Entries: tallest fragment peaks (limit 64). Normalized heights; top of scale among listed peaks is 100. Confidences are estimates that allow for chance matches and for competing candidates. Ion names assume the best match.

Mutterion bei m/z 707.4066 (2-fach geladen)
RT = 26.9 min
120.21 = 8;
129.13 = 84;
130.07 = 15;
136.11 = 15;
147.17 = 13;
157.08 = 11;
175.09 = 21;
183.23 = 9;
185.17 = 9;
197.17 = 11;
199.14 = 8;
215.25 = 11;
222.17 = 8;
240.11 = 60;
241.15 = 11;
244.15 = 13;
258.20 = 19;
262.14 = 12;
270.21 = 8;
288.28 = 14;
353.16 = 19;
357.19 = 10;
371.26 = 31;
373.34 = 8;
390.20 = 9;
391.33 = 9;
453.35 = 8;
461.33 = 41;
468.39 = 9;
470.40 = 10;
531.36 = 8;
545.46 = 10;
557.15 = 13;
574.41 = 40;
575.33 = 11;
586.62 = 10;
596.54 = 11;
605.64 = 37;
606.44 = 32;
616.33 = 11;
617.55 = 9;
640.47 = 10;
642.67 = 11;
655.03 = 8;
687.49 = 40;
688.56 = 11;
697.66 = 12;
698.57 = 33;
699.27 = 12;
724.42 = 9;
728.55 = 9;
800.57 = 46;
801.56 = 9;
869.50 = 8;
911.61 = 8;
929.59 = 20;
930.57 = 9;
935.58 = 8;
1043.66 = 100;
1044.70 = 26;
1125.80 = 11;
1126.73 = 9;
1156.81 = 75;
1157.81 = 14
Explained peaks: 175.09 = y1, 262.14 = y2, 390.20 = y3, 461.33 = y4, 574.41 = y5, 687.49 = y6, 800.57 = y7, 929.59 = y8, 1043.66 = y9, 1156.81 = y10, 258.20 = b2, 371.26 = b3, 157.08 = y1-H2O, 373.34 = y3-NH3, 911.61 = y8-H2O, 240.11 = b2-H2O, 468.39 = b4-NH3, 935.58 = b8-H2O, 698.57 = prec-H2O 2+, 575.33 = y5 M+1, 688.56 = y6 M+1, 801.56 = y7 M+1, 930.57 = y8 M+1, 1044.70 = y9 M+1, 1157.81 = y10 M+1
Possible identities:
#1 EKINELLIAQSR (prob. 99%)
Chemical formula: C61H108N18O20 | Theoretical neutral mass: 1412.7987 Da | Error: -0.1 ppm | From protein: Large ribosomal subunit protein bL9 (rplI, P57625) | Position in protein: 57-68 | Precursor neutral mass: 1412.799 Da | Order not shown by the fragments: E1-K2

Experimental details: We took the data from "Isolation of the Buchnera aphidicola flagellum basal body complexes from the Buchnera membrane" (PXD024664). Sample from Buchnera aphidicola str. APS (Acyrthosiphon pisum). The proteins were cleaved with trypsin. The experiment used Orbitrap Fusion as its mass spectrometer. Fragment masses are of low resolution, good to about 0.5 m/z.